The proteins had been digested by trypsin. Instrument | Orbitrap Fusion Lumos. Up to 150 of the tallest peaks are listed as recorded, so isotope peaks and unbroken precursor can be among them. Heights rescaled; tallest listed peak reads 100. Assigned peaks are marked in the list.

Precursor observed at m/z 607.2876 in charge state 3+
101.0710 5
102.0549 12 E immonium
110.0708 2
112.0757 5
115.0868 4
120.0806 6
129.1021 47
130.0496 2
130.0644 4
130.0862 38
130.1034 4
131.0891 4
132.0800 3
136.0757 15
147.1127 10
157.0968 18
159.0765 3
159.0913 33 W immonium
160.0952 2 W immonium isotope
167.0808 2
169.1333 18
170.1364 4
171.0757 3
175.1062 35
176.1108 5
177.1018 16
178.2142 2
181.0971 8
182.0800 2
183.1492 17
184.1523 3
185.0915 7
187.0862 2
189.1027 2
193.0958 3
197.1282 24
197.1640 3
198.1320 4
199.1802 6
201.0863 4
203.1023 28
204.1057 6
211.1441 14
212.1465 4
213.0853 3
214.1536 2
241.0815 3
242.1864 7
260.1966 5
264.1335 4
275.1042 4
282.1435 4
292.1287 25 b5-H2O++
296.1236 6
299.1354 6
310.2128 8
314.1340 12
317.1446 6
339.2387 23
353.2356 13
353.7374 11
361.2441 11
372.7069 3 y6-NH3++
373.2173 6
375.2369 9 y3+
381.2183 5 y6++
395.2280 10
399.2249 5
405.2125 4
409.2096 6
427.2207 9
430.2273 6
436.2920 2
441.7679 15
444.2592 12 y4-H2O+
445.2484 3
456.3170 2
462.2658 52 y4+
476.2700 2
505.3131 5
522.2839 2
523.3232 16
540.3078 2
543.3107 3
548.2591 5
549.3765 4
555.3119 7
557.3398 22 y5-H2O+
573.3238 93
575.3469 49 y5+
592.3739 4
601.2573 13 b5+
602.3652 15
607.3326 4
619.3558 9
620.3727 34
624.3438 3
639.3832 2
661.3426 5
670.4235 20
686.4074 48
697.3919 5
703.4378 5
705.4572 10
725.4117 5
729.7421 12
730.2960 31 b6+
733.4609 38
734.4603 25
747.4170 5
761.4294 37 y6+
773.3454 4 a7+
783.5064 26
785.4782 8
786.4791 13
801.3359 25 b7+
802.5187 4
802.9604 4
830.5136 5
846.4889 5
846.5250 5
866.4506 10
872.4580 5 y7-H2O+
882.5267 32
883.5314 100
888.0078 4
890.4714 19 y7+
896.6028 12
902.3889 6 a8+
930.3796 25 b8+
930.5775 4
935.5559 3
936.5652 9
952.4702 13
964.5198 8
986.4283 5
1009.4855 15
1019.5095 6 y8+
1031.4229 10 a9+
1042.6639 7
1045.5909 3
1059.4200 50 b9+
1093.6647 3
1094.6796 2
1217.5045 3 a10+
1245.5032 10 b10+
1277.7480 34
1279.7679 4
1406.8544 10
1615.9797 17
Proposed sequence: REEGEEAEEWLSSLR
Confidence: 0.99
Modified residues: none | Molecular formula: C76H118N22O30 | Explained intensity: 26% | Bond coverage: 8 of 14 | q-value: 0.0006